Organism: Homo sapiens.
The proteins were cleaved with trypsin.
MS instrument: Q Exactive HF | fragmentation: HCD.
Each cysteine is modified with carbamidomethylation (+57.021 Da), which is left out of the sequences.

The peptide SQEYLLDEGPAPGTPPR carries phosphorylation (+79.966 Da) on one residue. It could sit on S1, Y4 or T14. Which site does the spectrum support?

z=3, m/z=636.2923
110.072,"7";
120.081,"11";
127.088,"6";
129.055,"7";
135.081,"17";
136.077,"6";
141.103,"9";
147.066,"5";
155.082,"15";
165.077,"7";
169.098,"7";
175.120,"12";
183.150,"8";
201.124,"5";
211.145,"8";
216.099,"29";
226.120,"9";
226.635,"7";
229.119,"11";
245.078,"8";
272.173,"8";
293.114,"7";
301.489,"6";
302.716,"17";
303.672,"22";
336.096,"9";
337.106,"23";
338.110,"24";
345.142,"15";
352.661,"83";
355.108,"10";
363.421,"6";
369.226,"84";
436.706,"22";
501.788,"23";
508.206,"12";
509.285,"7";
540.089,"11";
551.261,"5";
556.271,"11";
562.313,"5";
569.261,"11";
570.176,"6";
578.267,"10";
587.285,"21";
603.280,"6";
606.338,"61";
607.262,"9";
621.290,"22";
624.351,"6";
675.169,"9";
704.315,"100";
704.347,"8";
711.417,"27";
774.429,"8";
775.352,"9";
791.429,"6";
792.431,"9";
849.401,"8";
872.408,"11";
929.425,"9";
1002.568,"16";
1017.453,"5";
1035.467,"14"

The ions y6(2+) at 352.661, b5 at 621.290 and y6 at 704.315 fit T14 and not Y4. Supporting ion data: b2 at 216.099, y6(2+) at 352.661 and y6 at 704.315. Fit: T14, not S1. The peptide is SQEYLLDEGPAPGT(ph)PPR, with the modification on T14.

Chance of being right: 99%
Fragment assignments:
704.315 → y6
369.226 → y3
352.661 → y6(2+)
606.338 → y6-H3PO4
216.099 → b2
303.672 → y6-H3PO4(2+)
621.290 → b5
436.706 → y8(2+)
345.142 → b3
155.082 → internal GP
1035.467 → b9
508.206 → b4
175.120 → y1
229.119 → internal LD
872.408 → y8
775.352 → y7
336.096 → internal PGT(ph)
226.120 → internal GPA
607.262 → y5
141.103 → internal PA-CO
929.425 → y9
849.401 → b7
774.429 → y8-H3PO4
245.078 → internal DE
272.173 → y2
226.635 → y4-H3PO4(2+)
169.098 → internal PA
293.114 → internal EY
509.285 → y5-H3PO4
127.088 → internal GP-CO
603.280 → b5-H2O
136.077 → Imm-Y
1017.453 → b9-H2O
201.124 → internal LD-CO